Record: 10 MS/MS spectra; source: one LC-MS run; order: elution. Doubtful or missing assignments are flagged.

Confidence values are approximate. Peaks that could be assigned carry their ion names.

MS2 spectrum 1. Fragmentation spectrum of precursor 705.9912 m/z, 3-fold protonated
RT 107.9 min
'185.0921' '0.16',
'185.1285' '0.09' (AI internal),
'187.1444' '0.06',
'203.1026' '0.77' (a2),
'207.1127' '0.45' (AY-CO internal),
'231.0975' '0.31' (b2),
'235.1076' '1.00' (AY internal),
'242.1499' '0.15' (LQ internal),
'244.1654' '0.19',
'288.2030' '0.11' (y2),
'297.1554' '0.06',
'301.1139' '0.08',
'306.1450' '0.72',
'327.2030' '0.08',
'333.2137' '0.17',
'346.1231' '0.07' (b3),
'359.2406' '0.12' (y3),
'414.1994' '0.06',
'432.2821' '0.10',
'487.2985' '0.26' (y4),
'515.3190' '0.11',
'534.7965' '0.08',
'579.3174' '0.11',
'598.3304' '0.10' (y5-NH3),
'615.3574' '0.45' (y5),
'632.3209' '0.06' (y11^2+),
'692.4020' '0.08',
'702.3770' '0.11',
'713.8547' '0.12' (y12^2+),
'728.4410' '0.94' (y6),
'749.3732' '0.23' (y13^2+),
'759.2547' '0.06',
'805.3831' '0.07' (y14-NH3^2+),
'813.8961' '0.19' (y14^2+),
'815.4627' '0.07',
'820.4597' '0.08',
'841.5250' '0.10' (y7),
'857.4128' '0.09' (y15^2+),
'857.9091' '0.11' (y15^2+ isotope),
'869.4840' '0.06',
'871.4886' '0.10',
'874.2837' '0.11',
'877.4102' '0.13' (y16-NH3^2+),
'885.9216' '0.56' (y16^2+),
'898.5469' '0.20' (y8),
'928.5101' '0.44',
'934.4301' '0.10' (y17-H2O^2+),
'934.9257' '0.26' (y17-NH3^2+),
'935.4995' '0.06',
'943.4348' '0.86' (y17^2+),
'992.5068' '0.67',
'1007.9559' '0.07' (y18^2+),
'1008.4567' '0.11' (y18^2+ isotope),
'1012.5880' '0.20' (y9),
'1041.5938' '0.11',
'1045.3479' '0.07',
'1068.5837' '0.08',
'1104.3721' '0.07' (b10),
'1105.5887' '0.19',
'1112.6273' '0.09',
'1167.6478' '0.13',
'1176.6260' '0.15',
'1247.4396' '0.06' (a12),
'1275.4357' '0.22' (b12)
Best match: TEDGSEAYNDNGILQQAIR plus a sodium ion in place of a proton (+21.982 Da), site not determined [90%]

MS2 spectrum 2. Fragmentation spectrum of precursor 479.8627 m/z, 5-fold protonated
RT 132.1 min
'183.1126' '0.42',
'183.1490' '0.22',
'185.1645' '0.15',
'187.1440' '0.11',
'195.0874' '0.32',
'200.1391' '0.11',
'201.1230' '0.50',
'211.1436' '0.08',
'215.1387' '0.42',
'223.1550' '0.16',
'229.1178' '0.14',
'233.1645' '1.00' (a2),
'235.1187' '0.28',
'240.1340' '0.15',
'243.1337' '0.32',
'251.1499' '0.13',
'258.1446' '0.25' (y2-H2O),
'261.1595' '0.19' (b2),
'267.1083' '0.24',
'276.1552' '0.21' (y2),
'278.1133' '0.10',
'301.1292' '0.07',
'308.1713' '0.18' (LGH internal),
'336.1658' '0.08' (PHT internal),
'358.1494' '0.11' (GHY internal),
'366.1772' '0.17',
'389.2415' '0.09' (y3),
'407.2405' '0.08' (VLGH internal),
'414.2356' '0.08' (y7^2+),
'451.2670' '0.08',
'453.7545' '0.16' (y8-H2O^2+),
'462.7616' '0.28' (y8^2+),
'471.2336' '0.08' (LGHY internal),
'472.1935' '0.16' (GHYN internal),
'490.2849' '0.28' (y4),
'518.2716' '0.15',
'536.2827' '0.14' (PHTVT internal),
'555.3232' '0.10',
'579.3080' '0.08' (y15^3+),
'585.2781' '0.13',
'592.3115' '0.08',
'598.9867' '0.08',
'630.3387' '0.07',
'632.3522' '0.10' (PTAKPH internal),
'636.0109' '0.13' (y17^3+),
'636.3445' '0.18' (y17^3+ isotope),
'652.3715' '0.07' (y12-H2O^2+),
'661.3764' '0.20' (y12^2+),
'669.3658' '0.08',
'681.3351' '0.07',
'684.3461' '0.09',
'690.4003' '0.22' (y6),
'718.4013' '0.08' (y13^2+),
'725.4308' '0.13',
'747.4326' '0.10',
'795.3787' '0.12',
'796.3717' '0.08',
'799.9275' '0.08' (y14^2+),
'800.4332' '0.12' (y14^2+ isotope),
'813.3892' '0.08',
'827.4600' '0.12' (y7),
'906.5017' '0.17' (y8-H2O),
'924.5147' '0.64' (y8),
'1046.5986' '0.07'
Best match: FLEVLGHYNPTAKPHTVTIEK picked at isotope +1 [99%]

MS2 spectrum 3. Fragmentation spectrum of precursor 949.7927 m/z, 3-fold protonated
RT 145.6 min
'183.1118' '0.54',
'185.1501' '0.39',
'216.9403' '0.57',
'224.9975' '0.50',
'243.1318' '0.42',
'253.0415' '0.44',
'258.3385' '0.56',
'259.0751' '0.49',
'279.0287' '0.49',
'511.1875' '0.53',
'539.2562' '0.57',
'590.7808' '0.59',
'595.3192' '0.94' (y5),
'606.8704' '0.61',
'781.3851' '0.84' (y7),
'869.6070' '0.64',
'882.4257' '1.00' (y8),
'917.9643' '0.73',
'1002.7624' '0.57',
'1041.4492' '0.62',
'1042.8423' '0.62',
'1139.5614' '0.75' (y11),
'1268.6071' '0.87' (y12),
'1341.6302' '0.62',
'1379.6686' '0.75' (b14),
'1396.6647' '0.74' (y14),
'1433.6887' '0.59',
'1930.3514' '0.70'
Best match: LGGEVVFHGPPSAMAGAEGSLTADYLSGR picked at isotope +1 [90%]

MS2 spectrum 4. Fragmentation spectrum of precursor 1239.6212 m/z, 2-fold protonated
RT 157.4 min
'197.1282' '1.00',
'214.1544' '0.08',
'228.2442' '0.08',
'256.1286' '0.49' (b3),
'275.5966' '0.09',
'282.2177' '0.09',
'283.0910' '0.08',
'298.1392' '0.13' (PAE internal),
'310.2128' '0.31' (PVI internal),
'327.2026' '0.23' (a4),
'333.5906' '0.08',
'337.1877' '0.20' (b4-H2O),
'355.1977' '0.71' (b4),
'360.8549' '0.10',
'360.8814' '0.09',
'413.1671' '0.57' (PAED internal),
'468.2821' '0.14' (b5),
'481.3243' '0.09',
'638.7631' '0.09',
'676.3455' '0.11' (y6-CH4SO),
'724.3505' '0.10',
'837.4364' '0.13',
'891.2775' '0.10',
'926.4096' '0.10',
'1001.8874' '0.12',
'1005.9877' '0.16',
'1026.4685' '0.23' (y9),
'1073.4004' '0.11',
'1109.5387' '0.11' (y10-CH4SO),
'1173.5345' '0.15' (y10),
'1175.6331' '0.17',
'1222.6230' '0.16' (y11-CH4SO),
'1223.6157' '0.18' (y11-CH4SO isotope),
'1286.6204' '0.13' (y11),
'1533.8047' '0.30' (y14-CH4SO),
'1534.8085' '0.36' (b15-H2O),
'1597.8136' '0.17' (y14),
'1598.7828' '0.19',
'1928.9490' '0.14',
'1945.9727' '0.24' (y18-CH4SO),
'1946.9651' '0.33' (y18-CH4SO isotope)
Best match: SAPVIPAEDPTLLFTNAGM[Oxidation]NQFK picked at isotope +1 [90%]

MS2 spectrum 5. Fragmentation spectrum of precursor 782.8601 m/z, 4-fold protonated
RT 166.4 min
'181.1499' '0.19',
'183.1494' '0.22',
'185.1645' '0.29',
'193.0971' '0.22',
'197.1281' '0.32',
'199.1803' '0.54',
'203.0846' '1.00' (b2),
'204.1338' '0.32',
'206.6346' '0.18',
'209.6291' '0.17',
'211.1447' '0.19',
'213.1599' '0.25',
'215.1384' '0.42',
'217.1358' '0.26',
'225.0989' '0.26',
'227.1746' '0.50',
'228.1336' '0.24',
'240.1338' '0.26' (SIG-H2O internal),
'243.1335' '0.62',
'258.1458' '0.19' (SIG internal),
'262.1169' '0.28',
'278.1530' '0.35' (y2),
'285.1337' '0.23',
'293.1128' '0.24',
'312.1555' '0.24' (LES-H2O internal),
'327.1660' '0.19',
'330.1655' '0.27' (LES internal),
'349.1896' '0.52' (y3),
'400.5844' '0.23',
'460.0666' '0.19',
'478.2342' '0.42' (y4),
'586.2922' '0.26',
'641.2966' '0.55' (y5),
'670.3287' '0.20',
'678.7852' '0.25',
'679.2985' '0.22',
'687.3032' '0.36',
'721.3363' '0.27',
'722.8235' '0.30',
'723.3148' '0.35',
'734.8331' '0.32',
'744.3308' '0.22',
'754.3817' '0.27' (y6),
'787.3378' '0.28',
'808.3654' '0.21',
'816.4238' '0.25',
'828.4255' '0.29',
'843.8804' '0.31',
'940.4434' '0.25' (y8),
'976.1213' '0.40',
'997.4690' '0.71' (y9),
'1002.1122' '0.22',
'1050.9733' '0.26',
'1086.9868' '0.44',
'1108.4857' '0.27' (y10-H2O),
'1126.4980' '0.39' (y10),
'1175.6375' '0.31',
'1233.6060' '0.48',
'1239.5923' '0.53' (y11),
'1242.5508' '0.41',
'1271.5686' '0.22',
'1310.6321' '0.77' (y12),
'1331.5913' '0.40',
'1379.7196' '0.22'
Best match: AMLESIGYHEVGMDHFAIEGDALYEAMK picked at isotope +1 [90%]

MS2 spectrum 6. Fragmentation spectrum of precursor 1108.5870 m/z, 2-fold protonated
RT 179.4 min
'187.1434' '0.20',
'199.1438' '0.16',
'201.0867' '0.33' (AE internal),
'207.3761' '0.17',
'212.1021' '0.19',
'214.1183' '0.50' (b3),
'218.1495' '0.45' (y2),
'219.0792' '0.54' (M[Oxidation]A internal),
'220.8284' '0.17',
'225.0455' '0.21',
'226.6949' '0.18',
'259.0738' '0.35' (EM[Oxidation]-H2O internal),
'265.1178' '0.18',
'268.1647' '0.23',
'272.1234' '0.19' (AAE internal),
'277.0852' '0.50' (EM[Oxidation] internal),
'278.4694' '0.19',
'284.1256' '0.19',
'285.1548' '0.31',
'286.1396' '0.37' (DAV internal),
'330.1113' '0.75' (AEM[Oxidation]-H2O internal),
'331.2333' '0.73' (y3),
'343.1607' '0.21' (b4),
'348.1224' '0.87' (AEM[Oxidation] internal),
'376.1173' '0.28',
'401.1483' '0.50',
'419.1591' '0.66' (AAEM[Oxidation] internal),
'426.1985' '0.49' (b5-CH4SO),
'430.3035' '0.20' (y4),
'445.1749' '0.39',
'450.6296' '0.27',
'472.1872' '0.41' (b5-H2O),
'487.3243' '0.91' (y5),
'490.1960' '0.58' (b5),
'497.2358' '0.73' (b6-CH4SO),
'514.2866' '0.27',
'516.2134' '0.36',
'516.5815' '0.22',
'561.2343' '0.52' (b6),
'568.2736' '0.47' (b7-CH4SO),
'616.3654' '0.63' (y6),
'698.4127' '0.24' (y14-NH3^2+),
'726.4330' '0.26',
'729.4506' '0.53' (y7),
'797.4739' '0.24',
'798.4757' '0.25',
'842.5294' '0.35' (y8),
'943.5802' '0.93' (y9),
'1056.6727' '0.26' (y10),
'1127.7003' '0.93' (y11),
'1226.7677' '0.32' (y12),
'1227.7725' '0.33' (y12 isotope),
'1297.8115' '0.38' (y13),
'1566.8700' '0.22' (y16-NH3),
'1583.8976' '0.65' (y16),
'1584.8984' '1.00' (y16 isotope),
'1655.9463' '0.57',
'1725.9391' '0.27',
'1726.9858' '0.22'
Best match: AAAEM[Oxidation]AAGNDAVAITLLEGVLAK picked at isotope +1 [99%]

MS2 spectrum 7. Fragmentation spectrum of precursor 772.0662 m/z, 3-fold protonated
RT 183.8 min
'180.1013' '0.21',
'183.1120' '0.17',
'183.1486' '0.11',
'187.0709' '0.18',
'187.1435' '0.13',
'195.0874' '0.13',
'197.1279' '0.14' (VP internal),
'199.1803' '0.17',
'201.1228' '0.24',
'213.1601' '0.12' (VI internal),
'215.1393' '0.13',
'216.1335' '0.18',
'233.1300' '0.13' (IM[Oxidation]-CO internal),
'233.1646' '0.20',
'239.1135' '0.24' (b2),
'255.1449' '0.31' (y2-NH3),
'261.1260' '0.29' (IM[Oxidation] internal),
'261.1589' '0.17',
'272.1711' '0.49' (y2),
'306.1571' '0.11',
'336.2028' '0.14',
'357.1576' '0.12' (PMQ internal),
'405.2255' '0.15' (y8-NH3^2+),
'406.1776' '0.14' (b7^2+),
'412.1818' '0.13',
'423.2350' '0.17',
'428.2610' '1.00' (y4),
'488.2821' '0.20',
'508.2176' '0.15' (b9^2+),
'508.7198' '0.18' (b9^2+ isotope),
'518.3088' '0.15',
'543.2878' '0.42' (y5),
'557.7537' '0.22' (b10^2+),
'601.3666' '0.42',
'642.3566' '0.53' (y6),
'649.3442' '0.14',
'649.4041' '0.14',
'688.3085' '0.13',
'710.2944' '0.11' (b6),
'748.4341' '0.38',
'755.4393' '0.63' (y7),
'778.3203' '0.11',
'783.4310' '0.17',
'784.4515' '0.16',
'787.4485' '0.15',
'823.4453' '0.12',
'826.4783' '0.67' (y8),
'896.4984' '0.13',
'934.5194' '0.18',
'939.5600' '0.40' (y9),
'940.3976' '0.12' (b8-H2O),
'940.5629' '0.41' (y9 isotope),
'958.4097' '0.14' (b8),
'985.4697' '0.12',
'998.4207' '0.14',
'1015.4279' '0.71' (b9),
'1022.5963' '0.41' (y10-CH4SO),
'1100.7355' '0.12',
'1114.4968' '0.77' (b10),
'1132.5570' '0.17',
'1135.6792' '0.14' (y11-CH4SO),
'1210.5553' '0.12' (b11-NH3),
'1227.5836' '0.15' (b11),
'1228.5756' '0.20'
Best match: HTPMQDTFGVIM[Oxidation]LALVDGVPR picked at isotope +1 [99%]

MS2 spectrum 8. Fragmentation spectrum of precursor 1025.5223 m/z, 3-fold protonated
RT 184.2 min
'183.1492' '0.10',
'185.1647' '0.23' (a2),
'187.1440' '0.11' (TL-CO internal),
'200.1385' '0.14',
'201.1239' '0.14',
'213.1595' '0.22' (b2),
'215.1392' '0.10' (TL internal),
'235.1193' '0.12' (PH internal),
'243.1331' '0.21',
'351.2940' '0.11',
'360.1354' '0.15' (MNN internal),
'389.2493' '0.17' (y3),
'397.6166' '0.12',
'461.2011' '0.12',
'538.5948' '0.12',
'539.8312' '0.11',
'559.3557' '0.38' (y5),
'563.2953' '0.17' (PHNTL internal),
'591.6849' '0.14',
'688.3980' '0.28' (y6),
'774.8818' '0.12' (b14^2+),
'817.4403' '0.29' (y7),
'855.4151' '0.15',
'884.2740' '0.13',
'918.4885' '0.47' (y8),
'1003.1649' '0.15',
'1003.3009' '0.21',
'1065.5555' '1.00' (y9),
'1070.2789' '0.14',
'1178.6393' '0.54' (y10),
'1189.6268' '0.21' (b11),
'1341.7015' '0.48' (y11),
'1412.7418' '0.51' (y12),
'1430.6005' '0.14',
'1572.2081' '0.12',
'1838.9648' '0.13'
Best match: VLDLDPHNTLAMNNLAYLFTEEGITLR picked at isotope +1 [40%]; or VLDLDPHNTLAMN[Deamidated]NLAYLFTEEGITLR [30%]; or VLDLDPHNTLAMNN[Deamidated]LAYLFTEEGITLR [20%]
The extra dalton could be deamidation or an isotope peak.

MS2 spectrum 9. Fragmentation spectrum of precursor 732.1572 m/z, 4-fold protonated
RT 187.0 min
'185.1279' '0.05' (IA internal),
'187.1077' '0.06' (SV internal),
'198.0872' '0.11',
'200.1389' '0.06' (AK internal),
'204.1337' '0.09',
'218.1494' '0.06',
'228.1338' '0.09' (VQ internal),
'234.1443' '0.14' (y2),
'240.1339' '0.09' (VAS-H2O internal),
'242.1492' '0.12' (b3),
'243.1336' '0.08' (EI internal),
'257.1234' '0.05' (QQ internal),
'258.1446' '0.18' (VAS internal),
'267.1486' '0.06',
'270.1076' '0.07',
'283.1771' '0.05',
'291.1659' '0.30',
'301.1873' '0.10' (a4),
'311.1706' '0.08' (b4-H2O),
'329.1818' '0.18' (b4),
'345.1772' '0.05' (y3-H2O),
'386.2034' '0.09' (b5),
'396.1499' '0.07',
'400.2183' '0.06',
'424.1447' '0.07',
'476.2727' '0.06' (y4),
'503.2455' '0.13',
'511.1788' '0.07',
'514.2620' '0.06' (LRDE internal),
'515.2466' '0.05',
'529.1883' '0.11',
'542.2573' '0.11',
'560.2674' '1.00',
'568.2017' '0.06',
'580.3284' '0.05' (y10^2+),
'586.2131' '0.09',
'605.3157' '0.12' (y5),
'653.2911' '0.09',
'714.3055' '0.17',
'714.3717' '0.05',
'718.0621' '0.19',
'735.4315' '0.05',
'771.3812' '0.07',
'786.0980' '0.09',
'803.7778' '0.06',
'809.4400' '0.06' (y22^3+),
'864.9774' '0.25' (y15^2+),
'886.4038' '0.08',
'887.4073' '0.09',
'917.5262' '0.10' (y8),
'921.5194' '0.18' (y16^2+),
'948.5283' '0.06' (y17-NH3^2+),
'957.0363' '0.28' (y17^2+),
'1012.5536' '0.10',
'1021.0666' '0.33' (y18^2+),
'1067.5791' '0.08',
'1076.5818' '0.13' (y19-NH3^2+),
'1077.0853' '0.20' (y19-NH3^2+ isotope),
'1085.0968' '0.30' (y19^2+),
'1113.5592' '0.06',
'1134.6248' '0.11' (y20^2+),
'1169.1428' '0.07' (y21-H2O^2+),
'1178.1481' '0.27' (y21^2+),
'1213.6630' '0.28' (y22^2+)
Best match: AVASGIASVQQAIGQLRDEIAKIELESK picked at isotope +1 [99%]

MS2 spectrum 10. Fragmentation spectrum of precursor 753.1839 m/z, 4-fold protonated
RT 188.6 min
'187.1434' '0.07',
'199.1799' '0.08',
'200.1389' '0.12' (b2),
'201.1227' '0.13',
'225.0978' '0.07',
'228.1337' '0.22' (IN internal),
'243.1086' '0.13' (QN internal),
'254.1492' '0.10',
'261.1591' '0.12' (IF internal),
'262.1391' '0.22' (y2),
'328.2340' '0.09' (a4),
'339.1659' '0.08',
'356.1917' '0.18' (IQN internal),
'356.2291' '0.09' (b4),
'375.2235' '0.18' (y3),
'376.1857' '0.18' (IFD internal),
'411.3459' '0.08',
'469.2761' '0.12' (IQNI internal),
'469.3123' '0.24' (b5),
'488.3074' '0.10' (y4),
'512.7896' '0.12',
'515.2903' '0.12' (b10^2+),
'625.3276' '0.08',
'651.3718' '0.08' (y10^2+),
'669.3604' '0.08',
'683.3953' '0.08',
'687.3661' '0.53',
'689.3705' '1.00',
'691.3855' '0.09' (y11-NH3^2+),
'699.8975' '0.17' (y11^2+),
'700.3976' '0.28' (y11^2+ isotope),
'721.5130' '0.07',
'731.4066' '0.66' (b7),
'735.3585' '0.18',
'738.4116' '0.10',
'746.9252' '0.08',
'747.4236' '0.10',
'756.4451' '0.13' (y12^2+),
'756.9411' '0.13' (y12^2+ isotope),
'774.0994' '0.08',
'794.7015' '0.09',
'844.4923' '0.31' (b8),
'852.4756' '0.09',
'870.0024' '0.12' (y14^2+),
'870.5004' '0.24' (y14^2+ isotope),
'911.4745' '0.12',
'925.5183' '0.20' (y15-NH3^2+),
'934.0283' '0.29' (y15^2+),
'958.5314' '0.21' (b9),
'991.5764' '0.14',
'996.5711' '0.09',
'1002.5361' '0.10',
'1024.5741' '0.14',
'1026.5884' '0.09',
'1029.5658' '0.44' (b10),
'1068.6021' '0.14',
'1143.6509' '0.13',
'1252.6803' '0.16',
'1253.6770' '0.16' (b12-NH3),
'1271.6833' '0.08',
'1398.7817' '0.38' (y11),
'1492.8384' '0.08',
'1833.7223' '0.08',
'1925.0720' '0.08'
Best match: KAGVIFDINAIQNILPHRYPFLLIDK picked at isotope +1 [98%]

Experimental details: The sample is from Chlorobaculum tepidum TLS. Conditions of this sample: material: whole cell lysate; time: 20 hours post incubation. The protease here was trypsin. Acquired with HCD fragmentation.